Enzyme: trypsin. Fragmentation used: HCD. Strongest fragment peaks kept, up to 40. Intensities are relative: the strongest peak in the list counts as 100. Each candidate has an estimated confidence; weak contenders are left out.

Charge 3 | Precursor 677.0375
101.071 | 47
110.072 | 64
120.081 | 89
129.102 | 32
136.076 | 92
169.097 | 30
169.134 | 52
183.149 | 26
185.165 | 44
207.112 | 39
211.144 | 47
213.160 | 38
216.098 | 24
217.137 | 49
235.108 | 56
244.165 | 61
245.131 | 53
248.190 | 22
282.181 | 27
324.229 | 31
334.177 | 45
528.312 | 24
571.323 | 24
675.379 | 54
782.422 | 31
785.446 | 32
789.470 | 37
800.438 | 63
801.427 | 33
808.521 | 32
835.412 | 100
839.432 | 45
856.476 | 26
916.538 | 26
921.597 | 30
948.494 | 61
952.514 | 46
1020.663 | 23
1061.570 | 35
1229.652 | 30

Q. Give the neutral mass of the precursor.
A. 2028.091 Da, obtained as 3 × (m/z − 1.00728).

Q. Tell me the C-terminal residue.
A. K, lysine.

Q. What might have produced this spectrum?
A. {"LMVNLTQPALLC[+57.0215]FGNLPK": 0.99}

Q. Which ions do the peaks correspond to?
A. {"immonium Q": 101.07, "immonium F": 120.08, "y1-H2O": 129.10, "a2": 217.14, "y2": 244.17, "b2": 245.13, "int. PAL": 282.18, "y5": 528.31, "b5": 571.32, "y6": 675.38, "b7-H2O": 782.42, "b7": 800.44, "y7": 835.41, "y8": 948.49, "y9": 1061.57, "y11": 1229.65}